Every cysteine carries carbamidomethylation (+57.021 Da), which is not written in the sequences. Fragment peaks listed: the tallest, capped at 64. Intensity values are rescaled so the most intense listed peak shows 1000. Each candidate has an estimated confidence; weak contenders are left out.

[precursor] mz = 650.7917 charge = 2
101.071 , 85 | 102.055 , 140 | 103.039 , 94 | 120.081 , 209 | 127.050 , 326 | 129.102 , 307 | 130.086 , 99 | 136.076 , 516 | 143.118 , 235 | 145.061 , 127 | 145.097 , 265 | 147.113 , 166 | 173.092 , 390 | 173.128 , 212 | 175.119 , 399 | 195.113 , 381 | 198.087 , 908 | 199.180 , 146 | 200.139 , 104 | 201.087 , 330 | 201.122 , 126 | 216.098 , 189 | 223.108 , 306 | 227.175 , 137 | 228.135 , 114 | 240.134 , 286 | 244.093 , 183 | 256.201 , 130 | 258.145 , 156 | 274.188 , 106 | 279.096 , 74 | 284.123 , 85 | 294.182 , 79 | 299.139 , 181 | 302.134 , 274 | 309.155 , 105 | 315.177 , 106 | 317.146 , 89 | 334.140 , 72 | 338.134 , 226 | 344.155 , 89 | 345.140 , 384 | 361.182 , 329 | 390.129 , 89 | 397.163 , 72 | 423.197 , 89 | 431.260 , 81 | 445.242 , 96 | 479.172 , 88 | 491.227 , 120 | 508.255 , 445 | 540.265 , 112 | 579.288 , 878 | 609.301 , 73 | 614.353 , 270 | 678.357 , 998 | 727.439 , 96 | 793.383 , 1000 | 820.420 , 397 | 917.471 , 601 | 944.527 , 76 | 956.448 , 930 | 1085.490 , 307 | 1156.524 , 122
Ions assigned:
175.119	y1
361.182	y3
508.255	y4
579.288	y5
678.357	y6
793.383	y7
956.448	y8
1085.490	y9
1156.524	y10
145.061	b1
216.098	b2
345.140	b3
344.155	y3-NH3
491.227	y4-NH3
198.087	b2-H2O
317.146	a3
173.092	int(AE-CO)
201.087	int(AE)
279.096	int(YD)
334.140	int(FGE)
102.055	Imm-E
120.081	Imm-F
136.076	Imm-Y
Likeliest peptide: [+43.0058]-TAEYDVAFGER
Reliability: 0.90
Close rivals: none in contention
Chemical formula: C56H81N15O21; Monoisotopic mass: 1299.5731 Da; Mass error: -3.3 ppm; Cleavages seen: 9 of 10; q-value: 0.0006; Source protein: Collagen alpha-1(VI) chain (Col6a1, Q04857); Organism: Mus musculus; Residues the ladder does not order: G9-E10

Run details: Sample from Mus musculus. The study asks whether intra-articular senolytic treatment (UBX0101, a p53/MDM2 interaction inhibitor) changes oxidative post-translational modifications (advanced glycation and lipoxidation end products) and protein abundance in knee joint cartilage of young and aged mice with surgically induced osteoarthritis. Young (10 week) and aged (19 month) male mice received anterior cruciate ligament transection and then vehicle or UBX0101 injections, and cartilage proteins were analysed by label-free proteomics. Conditions of this sample: strain: C57BL/6; material: knee joint cartilage; health: osteoarthritis (anterior cruciate ligament transection). Digestion enzyme: trypsin. Instrument | Q Exactive HF.